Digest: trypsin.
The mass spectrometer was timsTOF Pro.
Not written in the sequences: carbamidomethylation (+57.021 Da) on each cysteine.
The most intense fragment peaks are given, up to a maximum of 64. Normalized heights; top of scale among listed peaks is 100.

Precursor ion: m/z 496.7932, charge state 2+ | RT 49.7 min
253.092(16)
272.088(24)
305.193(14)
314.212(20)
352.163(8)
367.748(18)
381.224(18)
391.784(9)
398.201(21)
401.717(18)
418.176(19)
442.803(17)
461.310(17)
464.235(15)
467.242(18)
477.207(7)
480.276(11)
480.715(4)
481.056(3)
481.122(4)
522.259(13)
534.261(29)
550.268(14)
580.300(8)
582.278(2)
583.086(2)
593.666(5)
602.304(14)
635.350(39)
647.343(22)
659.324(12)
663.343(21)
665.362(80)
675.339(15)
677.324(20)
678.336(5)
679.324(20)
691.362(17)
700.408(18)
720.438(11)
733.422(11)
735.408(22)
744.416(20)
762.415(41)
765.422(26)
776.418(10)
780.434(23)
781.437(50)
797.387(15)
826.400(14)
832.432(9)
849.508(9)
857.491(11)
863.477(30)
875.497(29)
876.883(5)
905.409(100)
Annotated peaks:
580.30 y5
780.43 y7
314.21 b3
665.36 b6
762.42 b7
875.50 b8
647.34 b6-H2O
744.42 b7-H2O
857.49 b8-H2O
352.16 int(VHD)
Putative IDs:
#1 LVTVHDPIV, probability 98%
PTMs: none; Formula: C46H77N11O13; Precursor error: +1.6 ppm; Matched intensity: 24%; Cleavages seen: 6 of 8; Residues whose order the peaks leave open: L1-V2, H5-D6